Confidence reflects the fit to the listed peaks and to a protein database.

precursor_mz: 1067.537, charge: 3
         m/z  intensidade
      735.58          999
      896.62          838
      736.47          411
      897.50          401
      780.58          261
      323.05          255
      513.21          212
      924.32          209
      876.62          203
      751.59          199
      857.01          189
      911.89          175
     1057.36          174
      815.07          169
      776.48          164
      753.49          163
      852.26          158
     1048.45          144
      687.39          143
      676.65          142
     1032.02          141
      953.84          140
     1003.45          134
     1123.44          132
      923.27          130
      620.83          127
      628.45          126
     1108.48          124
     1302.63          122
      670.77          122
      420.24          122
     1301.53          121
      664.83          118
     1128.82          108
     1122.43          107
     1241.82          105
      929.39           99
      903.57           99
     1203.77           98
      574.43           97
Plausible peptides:
- QQQQQQQQQQQPPQPPPQPSQPQPGALR	60%
- another sequence or form	40%
Precursor neutral mass: 3199.589 Da
Interpreted peaks:
- y14^2, 735.58
- y17^2, 896.62
- b4 or y5, 513.21

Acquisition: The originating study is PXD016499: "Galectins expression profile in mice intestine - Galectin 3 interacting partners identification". Biological source: Mus musculus. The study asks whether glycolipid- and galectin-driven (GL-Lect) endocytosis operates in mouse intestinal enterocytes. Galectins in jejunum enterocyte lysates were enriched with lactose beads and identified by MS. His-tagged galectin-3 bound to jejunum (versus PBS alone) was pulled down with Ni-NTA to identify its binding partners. Experimental condition: strain: C57BL/6; material: jejunum enterocytes. Proteolysis was carried out with trypsin. Fragmentation | HCD. The fragment scans are low resolution (about ±0.5 m/z).